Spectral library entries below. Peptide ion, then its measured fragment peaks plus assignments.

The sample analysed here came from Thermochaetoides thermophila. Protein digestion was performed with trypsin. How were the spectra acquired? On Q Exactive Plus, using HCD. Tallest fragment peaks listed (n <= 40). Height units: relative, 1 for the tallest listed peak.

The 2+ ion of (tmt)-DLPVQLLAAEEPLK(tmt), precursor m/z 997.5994
149.553 (0.132) 149.561 (0.095) 149.567 (0.069) 173.465 (0.071) 230.170 (0.383) [whole tag]
248.180 (0.101) 325.186 (0.095) [int. PVQ] 345.196 (0.635) [b1] 376.274 (0.432) [y1] 430.285 (0.283) [a2]
438.269 (0.093) [int. LPVQ] 458.280 (0.750) [b2] 508.295 (0.194) 555.333 (0.160) [b3] 586.411 (1.000) [y3]
626.406 (0.091) [a4] 654.401 (0.314) [b4] 697.445 (0.072) [y4-H2O] 715.454 (0.275) [y4] 754.466 (0.079) [a5]
782.460 (0.518) [b5] 844.496 (0.217) [y5] 867.547 (0.065) [a6] 895.544 (0.417) [b6] 915.534 (0.377) [y6]
938.463 (0.079) 944.503 (0.150) 986.570 (0.458) [y7] 988.596 (0.114) [precursor-H2O^2+] 989.092 (0.196) [precursor-NH3^2+]
1008.627 (0.407) [b7] 1057.585 (0.124) 1079.664 (0.271) [b8] 1099.653 (0.375) [y8] 1150.701 (0.148) [b9]
1212.739 (0.194) [y9] 1279.743 (0.133) [b10] 1340.798 (0.132) [y10] 1408.786 (0.203) [b11] 1536.917 (0.233) [y12]
Confidence: 0.99

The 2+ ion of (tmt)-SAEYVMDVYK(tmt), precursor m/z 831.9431
173.149 (0.052) 173.467 (0.219) 176.159 (0.060) 186.152 (0.040) 230.170 (0.642) [whole tag]
248.180 (0.065) 289.207 (0.063) [a1] 317.201 (0.201) [b1] 360.243 (0.078) [a2] 376.274 (0.376) [y1]
388.238 (0.187) [b2] 489.285 (0.066) [a3] 517.280 (0.550) [b3] 539.338 (0.354) [y2] 638.406 (0.587) [y3]
652.348 (0.096) [a4] 679.339 (0.039) 680.344 (0.481) [b4] 751.417 (0.111) [a5] 753.435 (0.226) [y4]
779.411 (0.443) [b5] 809.983 (0.103) 816.937 (0.043) 822.938 (0.165) [precursor-H2O^2+] 884.473 (0.451) [y5]
910.451 (0.194) [b6] 983.542 (0.239) [y6] 1025.478 (1.000) [b7] 1096.549 (0.057) [a8] 1124.547 (0.336) [b8]
1146.603 (0.274) [y7] 1275.642 (0.135) [y8] 1287.605 (0.114) [b9] 1305.627 (0.078) 1346.682 (0.125) [y9]
1433.712 (0.175) 1490.738 (0.057) 1504.751 (0.199) 1505.750 (0.535) 1508.759 (0.574)
Confidence: 0.99

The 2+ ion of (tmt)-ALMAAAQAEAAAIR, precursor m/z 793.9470
120.080 (0.106) 173.462 (0.190) 173.471 (0.396) 175.118 (0.409) [y1] 230.169 (0.646) [whole tag]
248.179 (0.185) 273.212 (0.223) [a1] 301.206 (0.627) [b1] 379.724 (0.168) 386.296 (0.131) [a2]
414.290 (0.543) [b2] 443.754 (0.106) 479.272 (0.193) 501.313 (0.268) [y5] 543.791 (0.137)
545.332 (0.399) [b3] 579.312 (0.087) 616.368 (0.365) [b4] 687.407 (0.431) [b5] 701.389 (0.089) [y7]
758.442 (0.266) [b6] 784.946 (0.093) [precursor-H2O^2+] 829.452 (0.151) [y8] 886.492 (0.198) [b7] 900.487 (0.272) [y9]
957.537 (0.151) [b8] 971.525 (0.365) [y10] 1042.560 (0.602) [y11] 1086.574 (0.227) [b9] 1157.607 (0.099) [b10]
1173.602 (0.569) [y12] 1228.654 (0.111) [b11] 1286.686 (0.409) [y13] 1357.720 (0.220) 1414.755 (0.086)
1428.758 (0.106) 1429.761 (0.396) 1430.762 (0.470) 1431.764 (0.653) 1432.768 (1.000)
Confidence: 0.99